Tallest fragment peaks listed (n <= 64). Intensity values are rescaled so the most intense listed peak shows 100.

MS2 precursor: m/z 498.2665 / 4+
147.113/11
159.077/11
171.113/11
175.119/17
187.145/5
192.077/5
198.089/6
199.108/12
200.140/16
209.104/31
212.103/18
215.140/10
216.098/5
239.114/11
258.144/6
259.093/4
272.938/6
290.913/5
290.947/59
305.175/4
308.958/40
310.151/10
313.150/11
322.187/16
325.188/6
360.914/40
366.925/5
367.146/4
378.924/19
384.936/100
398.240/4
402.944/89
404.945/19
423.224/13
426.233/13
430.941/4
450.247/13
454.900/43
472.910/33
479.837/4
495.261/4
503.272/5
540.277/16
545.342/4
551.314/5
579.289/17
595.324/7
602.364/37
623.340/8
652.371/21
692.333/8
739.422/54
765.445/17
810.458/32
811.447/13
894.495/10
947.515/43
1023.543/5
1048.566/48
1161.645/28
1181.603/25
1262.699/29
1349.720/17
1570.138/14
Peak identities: 175.119 y1 +R, 545.342 y5, 602.364 y6 +G, 739.422 y7 +H, 810.458 y8 +A, 947.515 y9 +H, 1048.566 y10 +T, 1161.645 y11 +L, 1262.699 y12 +T, 1349.720 y13 +S, 199.108 b2 +TP, 313.150 b3 +N, 426.233 b4 +I, 540.277 b5 +N, 623.340 y12-NH3^2+, 171.113 a2, 398.240 a4, 198.089 internal-GSA-H2O, 216.098 internal-GSA, 310.151 internal-THA, 325.188 internal-PNI
Sequences that fit:
1. TPNINTSTLTHAHGSALVR (99%)
Modifications: none | Monoisotopic mass: 1989.0392 Da | Matched intensity: 34% | Bond coverage: 14 of 18 | Protein: Ribosomal RNA-processing protein 43 (BJF96_g5288, A0A2J8D0F1) | Location: 49-67 | Measured neutral mass: 1989.037 Da

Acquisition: The sample comes from Verticillium dahliae JR2. Recorded for this sample: strain: JR2; material: mycelium; medium: simulated xylem medium; time: 2 days; extract: GFP pull-down eluate. The enzyme used for digestion was trypsin. Which instrument? Q Exactive HF. Charge deconvolution was applied to those fragments whose charge was readable.